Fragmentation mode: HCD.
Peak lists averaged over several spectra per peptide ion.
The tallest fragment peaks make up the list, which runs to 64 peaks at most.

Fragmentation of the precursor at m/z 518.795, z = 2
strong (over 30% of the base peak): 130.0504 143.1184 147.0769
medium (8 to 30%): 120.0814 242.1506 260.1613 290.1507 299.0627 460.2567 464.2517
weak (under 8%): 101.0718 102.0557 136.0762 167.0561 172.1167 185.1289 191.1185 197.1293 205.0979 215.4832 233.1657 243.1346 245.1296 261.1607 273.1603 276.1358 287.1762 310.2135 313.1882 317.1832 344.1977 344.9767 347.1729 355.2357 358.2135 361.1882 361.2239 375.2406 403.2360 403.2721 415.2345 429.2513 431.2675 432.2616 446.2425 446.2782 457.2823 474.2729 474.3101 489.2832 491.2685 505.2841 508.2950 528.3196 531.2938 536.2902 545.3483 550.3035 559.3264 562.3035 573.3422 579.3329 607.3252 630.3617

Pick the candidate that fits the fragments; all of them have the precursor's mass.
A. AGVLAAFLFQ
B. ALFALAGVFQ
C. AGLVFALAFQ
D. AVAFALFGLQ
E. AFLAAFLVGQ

D, peptide AVAFALFGLQ.

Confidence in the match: 99%
Explained peaks:
y(1)	147.0769
y(2)	260.1613
y(3)	317.1832
y(4)	464.2517
b(3)	242.1506
b(5)	460.2567
b(6)	573.3422
y(1)-NH3	130.0504
y(2)-NH3	243.1346
y(4)-H2O	446.2425
a(2)	143.1184
a(5)	432.2616
a(6)	545.3483
AL internal	185.1289
FG internal	205.0979
LF-CO internal	233.1657
LF internal	261.1607
AFA internal	290.1507
AFAL internal	403.2360
LFGL internal	431.2675
Imm-Q	101.0718
Imm-F	120.0814